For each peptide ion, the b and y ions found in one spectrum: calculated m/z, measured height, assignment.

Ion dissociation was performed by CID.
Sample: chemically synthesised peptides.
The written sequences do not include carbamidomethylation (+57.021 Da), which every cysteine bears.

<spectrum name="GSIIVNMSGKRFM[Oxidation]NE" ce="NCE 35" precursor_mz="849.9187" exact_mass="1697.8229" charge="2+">
<mz_array>258.145 262.103 371.229 409.139 470.297 492.732 556.207 558.252 572.319 584.340 615.274 645.853 664.808 712.308 715.381 719.371 721.350 776.392 777.892 802.413 821.408 840.403 859.434 897.425 984.457 987.529 1115.497 1143.630 1229.540 1290.699 1328.609 1437.734 1441.693</mz_array>
<intensity_array>7 2 21 9 12 2 15 7 5 7 28 12 51 73 14 18 53 84 24 15 14 22 3 51 86 7 48 47 100 15 54 2 7</intensity_array>
<annotation>"b3" "y2" "b4" "y3" "b5" "y8++" "y4" "y9++" "b11++" "b6" "y10++" "b12++" "y11++" "y5" "b7" "b13++" "y12++" "b14++" "y13++" "b8" "y14++" "y6" "b9" "y7" "y8" "b10" "y9" "b11" "y10" "b12" "y11" "b13" "y12"</annotation>
</spectrum>

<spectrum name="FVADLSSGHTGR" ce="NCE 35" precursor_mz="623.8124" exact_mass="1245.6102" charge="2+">
<mz_array>232.140 247.144 307.654 318.181 333.188 351.170 407.712 433.208 457.722 465.225 470.247 500.744 508.246 527.268 536.757 546.292 550.278 614.300 633.324 701.333 720.356 777.378 814.417 914.437 929.444 1000.481 1015.484 1072.506</mz_array>
<intensity_array>3 22 2 7 12 4 16 25 5 15 8 100 5 27 2 16 15 78 6 88 5 2 51 12 25 60 8 4</intensity_array>
<annotation>"y2" "b2" "y6++" "b3" "y3" "y7++" "y8++" "b4" "b9++" "y9++" "y4" "y10++" "b10++" "y5" "b11++" "b5" "y11++" "y6" "b6" "y7" "b7" "b8" "y8" "b9" "y9" "y10" "b10" "b11"</annotation>
</spectrum>

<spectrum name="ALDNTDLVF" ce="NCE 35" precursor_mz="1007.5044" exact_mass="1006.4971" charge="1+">
<mz_array>515.246 594.313 630.273 708.356 743.357 823.383 842.425</mz_array>
<intensity_array>5 2 8 6 20 1 100</intensity_array>
<annotation>"b5" "y5" "b6" "y6" "b7" "y7" "b8"</annotation>
</spectrum>

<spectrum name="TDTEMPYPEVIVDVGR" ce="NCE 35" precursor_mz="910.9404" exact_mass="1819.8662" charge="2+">
<mz_array>331.209 446.236 447.172 545.304 578.213 622.338 658.388 675.265 687.858 757.457 802.903 838.329 983.552 1064.424 1146.615 1163.493 1243.668 1276.577 1374.709 1375.645 1490.672 1589.740</mz_array>
<intensity_array>1 3 3 3 12 3 5 1 7 2 2 8 20 1 4 4 100 3 7 3 1 3</intensity_array>
<annotation>"y3" "y4" "b4" "y5" "b5" "y11++" "y6" "b6" "y12++" "y7" "y14++" "b7" "y9" "b9" "y10" "b10" "y11" "b11" "y12" "b12" "b13" "b14"</annotation>
</spectrum>